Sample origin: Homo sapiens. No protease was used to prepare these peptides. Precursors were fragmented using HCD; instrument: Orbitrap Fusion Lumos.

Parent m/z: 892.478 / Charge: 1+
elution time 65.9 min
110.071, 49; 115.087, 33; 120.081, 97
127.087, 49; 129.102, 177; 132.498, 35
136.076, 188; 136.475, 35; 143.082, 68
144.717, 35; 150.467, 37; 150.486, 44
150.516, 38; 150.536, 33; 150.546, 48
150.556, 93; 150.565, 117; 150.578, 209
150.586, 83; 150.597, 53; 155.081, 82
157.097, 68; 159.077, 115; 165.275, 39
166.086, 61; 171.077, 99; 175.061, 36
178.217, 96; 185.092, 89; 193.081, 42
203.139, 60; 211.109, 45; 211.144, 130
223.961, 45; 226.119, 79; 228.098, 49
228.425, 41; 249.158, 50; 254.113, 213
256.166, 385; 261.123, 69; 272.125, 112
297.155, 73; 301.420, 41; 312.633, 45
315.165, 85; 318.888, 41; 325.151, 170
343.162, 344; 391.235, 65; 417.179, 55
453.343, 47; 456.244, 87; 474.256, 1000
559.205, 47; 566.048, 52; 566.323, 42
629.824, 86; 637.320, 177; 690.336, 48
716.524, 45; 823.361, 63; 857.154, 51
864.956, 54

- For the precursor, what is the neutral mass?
  Multiplying (m/z − 1.00728) by 1 gives a neutral mass of 891.471 Da.

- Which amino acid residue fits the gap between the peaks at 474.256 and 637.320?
  They sit 163.064 apart, and that matches tyrosine (Y) (residue mass 163.063).

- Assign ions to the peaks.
  y5 474.26, b3 256.17, int(PSSA) 343.16, int(PSS-H2O) 254.11, Imm-Y 136.08, y6 637.32, int(PSS) 272.13, y5-H2O 456.24, b2 143.08, y2 203.14, a2 115.09

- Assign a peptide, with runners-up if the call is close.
  AALYPSSAL
Confidence: 98%

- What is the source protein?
  Epithelial splicing regulatory protein 2 (ESRP2, Q9H6T0), residues 602 to 610.

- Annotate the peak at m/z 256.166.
  Identity of m/z 256.166: b3 - the first 3 residues (AAL), charge 1+.